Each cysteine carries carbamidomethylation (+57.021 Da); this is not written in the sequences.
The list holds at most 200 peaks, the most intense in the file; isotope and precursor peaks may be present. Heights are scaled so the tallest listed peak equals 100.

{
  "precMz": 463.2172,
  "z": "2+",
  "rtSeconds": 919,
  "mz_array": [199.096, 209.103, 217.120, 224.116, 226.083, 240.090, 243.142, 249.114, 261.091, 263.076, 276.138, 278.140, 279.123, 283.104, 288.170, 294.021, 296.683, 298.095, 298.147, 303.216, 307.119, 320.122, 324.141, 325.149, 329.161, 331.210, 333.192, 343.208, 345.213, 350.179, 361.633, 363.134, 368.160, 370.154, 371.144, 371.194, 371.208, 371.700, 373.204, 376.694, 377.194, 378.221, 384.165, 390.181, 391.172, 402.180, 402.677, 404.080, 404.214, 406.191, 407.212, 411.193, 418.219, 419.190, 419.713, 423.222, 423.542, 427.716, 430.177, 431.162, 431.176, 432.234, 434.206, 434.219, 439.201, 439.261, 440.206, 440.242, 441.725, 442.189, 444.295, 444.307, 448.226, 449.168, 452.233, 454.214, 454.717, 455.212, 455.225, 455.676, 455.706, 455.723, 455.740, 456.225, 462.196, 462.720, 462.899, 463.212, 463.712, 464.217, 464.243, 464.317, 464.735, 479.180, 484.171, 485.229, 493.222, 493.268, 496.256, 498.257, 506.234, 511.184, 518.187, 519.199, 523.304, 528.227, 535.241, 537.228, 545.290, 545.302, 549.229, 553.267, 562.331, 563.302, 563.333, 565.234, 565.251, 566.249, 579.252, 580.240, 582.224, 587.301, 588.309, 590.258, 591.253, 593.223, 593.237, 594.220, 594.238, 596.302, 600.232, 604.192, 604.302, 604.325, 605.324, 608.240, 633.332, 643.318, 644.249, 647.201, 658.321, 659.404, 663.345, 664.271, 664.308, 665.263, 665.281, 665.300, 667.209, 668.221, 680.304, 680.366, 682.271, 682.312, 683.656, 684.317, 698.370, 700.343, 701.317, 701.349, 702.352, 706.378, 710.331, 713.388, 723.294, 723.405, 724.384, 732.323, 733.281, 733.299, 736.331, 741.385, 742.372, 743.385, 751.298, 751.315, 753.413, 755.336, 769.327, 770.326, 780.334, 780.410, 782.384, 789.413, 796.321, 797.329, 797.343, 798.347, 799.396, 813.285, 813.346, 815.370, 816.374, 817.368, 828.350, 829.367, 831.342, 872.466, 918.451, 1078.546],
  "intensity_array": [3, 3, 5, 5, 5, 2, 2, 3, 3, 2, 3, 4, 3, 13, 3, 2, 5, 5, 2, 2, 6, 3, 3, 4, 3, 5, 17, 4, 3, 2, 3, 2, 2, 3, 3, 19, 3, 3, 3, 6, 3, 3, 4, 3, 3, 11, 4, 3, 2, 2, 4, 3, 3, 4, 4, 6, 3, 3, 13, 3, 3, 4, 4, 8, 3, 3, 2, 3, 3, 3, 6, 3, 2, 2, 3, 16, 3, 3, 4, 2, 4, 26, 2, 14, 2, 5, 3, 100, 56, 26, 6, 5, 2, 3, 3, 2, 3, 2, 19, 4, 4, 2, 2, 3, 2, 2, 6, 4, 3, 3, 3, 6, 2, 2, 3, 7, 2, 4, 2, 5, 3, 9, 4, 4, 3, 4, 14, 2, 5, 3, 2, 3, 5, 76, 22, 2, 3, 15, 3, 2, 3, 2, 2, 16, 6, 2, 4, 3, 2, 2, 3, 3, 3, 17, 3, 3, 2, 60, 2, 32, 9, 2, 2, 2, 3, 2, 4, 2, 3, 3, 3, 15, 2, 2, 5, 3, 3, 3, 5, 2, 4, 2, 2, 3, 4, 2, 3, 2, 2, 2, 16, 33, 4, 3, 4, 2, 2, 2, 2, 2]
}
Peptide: QD(-h2o)GFYASR [likely, 70%]
Ions assigned: 226.083 is b2; 283.104 is b3; 333.192 is y3; 368.160 is GFY internal; 390.181 is y7-H2O++; 402.180 is a4; 430.177 is b4; 439.201 is GFYA internal; 440.206 is GFYA internal isotope; 454.214 is precursor-H2O++; 454.717 is precursor-H2O++ isotope; 463.212 is precursor++; 463.712 is precursor++ isotope; 464.217 is precursor++ 2nd isotope; 496.256 is y4; 593.237 is b5; 594.238 is b5 isotope; 643.318 is y5; 664.271 is b6; 665.281 is b6 isotope; 700.343 is y6; 701.349 is y6 isotope; 702.352 is y6 2nd isotope; 733.281 is b7-H2O; 751.298 is b7; 780.334 is y7-NH3; 797.343 is y7; 798.347 is y7 isotope

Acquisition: Species sampled: Adineta vaga. Sample details: material: whole animal soluble protein extract. The sample was digested using trypsin. Instrument: timsTOF Pro.